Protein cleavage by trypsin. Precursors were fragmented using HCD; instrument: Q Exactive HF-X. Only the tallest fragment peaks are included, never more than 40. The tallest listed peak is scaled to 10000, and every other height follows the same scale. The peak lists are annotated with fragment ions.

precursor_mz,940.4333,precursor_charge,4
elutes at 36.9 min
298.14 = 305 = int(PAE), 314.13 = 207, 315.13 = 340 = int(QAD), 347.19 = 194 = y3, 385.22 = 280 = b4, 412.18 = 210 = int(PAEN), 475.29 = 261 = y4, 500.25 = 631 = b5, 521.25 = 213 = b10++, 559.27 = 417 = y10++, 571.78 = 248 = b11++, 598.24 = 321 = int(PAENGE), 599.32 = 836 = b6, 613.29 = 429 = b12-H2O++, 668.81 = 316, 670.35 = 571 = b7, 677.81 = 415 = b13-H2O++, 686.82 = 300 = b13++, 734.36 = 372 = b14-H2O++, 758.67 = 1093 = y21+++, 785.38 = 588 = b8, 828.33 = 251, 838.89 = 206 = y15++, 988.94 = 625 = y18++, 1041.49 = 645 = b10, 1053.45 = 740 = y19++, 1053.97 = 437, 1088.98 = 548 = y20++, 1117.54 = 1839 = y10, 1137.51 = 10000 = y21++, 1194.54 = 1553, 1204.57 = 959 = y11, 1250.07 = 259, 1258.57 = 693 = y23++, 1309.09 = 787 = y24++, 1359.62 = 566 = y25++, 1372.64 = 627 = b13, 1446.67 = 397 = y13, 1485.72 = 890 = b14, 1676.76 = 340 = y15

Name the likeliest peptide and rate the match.
1. GKQADVADQQTTELPAENGETENQSPASEEEKEAK, probability 99%

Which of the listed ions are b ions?
b4, b5, b6, b7, b8, b10, b11, b13 and b14.

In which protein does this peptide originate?
Non-histone chromosomal protein HMG-14 (Hmgn1, P18608), residues 60 to 94.

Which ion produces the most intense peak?
The peak at m/z 1137.51 is y21++: the last 21 residues (PAENGETENQSPASEEEKEAK), charge 2+.

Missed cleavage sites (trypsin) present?
Missed sites: 2, after K2 and K32.